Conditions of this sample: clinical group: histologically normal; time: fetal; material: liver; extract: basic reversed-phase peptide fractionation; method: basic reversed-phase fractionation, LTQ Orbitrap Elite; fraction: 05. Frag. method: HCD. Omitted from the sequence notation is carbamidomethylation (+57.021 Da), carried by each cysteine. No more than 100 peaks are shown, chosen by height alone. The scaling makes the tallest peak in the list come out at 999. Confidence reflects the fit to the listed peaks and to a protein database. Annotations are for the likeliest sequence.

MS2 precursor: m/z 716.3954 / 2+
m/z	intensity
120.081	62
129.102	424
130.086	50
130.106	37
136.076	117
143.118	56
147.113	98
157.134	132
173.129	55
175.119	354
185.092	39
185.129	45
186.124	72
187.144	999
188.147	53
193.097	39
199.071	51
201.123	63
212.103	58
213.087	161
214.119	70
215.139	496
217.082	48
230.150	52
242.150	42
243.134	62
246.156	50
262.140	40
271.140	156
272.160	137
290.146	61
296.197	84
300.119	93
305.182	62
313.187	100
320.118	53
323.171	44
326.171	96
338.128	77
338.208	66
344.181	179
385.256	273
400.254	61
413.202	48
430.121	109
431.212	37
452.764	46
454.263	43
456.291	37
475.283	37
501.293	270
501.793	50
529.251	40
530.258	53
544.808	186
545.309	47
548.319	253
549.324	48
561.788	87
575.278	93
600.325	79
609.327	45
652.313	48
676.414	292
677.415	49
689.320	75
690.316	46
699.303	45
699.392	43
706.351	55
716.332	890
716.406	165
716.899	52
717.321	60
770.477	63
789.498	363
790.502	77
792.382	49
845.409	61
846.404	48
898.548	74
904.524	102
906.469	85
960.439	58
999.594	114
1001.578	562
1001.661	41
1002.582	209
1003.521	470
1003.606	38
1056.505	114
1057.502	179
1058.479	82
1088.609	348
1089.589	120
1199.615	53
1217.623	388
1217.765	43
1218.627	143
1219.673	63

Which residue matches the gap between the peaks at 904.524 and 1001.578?
The residue mass of proline (P) is 97.053, which matches the gap of 97.054.

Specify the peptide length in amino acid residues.
The peptide has 12 residues.

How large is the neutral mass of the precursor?
1430.776 Da, from (m/z − 1.00728) × 2.

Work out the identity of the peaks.
y1 175.119 | y3 385.256 | y4 548.319 | y5 676.414 | y6 789.498 | y7 904.524 | y7++ 452.764 | y8 1001.578 | y8++ 501.293 | y9 1088.609 | y9++ 544.808 | y10++ 609.327 | b2 215.139 | b3 344.181 | b4 431.212 | y10-H2O++ 600.325 | b3-H2O 326.171 | b4-H2O 413.202 | a2 187.144 | int SP 185.092 | int ES-H2O 199.071 | int PD 213.087 | int ES 217.082 | int LE 243.134 | int SPD 300.119 | int PDIK 454.263 | Y immonium 136.076 | a2 isotope 188.147 | y8++ isotope 501.793 | y9++ isotope 545.309 | y4 isotope 549.324 | y5 isotope 677.415 | y6 isotope 790.502 | y8 isotope 1002.582

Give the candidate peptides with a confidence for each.
TLESPDIKYPLR
Reliability: confident
Runners-up: none close
Apparently also in the isolation window: ALGKDDFTKIPNGVNGVEDR [z=3] - b2 185.129 | b3 242.150 | y2 290.146 | y5 575.278 | y6 689.320 | y8 845.409 | y10 1056.505 | b10 1089.589